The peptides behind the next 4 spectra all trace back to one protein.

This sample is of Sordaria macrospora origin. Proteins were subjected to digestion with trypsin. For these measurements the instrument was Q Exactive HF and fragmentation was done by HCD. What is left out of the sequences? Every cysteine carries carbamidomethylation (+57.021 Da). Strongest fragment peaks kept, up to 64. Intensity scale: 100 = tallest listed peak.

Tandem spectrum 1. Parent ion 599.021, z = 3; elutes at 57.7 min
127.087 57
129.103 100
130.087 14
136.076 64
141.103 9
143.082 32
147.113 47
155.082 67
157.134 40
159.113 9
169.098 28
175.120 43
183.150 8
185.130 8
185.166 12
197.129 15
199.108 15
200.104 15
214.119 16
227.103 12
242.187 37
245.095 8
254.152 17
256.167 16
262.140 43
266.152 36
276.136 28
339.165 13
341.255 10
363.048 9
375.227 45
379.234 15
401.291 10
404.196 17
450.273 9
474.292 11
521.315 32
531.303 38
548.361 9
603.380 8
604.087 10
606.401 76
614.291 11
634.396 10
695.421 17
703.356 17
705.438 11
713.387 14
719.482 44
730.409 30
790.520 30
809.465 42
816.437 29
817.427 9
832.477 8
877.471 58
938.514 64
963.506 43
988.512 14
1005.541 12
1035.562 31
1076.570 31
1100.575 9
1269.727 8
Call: LKVPPAIAQFQQVLDK (almost certain, 99%)
Peak identities:
129.103 y1-H2O
130.087 y1-NH3
147.113 y1
242.187 b2
256.167 internal AIA
262.140 y2
266.152 internal PPA
341.255 b3
375.227 y3
379.234 internal PPAI
404.196 internal QFQ
450.273 internal PPAIA
474.292 y4
606.401 b6
713.387 y6-NH3
719.482 b7
730.409 y6
790.520 b8
832.477 y15-H2O++
877.471 y7
988.512 y8-NH3
1005.541 y8
1076.570 y9
Probable co-eluting peptide: GPVIEEAHFLGDGLWR (3+, m/z 599.31): b2 155.082, y1 175.120, b3 254.152, y4 531.303, y6 703.356, y7 816.437, y8 963.506

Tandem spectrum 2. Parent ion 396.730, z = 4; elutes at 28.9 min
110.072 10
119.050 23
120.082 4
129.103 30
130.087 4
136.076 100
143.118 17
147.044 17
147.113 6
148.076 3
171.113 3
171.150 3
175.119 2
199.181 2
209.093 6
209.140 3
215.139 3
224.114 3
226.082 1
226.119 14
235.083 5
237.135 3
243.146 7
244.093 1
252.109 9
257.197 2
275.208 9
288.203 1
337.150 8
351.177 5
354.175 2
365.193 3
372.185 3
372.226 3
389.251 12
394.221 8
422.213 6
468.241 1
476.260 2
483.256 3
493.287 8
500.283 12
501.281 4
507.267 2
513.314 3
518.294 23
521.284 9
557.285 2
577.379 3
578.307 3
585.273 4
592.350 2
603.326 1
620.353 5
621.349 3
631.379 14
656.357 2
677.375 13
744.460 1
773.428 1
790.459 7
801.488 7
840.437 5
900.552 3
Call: YGLNHVVGLIENKK (almost certain, 99%)
Peak identities:
110.072 immonium H
129.103 y1-H2O
130.087 y1-NH3
136.076 immonium Y
143.118 internal GL-CO
147.113 y1
171.113 internal GL
209.140 internal HV-CO
224.114 internal NH-CO
226.082 internal EN-H2O
237.135 internal HV
243.146 internal NK
244.093 internal EN
252.109 internal NH
257.197 y2-H2O
275.208 y2
351.177 internal NHV
365.193 internal LNH
372.226 y3-NH3
389.251 y3
422.213 internal GLNH
500.283 y4-H2O
518.294 y4
557.285 a5
585.273 b5
631.379 y5
744.460 y6
801.488 y7
840.437 b8
900.552 y8

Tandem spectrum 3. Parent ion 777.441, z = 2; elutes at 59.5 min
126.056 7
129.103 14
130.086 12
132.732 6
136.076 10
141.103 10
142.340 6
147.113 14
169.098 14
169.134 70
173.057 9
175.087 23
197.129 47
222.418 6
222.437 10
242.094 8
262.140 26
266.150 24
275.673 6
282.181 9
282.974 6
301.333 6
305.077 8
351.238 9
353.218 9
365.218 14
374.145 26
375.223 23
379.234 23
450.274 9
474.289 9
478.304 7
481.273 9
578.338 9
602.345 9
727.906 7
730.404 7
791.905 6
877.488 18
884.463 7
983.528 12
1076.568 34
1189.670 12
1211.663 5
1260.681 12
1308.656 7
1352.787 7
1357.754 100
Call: VPPAIAQFQQVLDK (almost certain, 99%)
Peak identities:
129.103 y1-H2O
130.086 y1-NH3
141.103 internal PA-CO
147.113 y1
169.098 internal PA
169.134 a2
197.129 b2
262.140 y2
266.150 internal PPA
282.181 internal PAI
353.218 internal PAIA
365.218 b4
375.223 y3
379.234 internal PPAI
450.274 internal PPAIA
474.289 y4
478.304 b5
602.345 y5
727.906 y13++
730.404 y6
877.488 y7
1076.568 y9
1189.670 y10
1260.681 y11
1357.754 y12

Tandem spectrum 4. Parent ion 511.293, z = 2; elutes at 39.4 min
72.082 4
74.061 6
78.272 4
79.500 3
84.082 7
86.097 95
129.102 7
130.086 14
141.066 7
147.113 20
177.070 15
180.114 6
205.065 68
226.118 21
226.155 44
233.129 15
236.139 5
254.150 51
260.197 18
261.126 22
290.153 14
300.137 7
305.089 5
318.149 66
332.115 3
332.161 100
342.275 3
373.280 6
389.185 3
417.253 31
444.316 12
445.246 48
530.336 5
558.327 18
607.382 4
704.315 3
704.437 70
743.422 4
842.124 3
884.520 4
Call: M[Oxidation]GIPYAIIK (almost certain, 99%)
Peak identities:
84.082 immonium K-NH3
86.097 immonium L/I
129.102 y1-H2O
130.086 y1-NH3
141.066 b2-CH4SO
147.113 y1
177.070 a2
205.065 b2
233.129 internal PY-CO
254.150 b3-CH4SO
260.197 y2
261.126 internal PY
290.153 a3
300.137 b3-H2O
318.149 b3
332.161 internal PYA
373.280 y3
444.316 y4
445.246 internal IPYA
558.327 internal PYAII
607.382 y5
704.437 y6

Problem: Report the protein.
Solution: 60S ribosomal protein L8 (SMACR_03419, A0A8S8ZCL8).

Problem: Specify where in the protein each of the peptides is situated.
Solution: LKVPPAIAQFQQVLDK (72-87), VPPAIAQFQQVLDK (74-87), YGLNHVVGLIENKK (137-150), MGIPYAIIK (176-184).

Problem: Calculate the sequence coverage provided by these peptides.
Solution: 39 out of 262 residues (15%).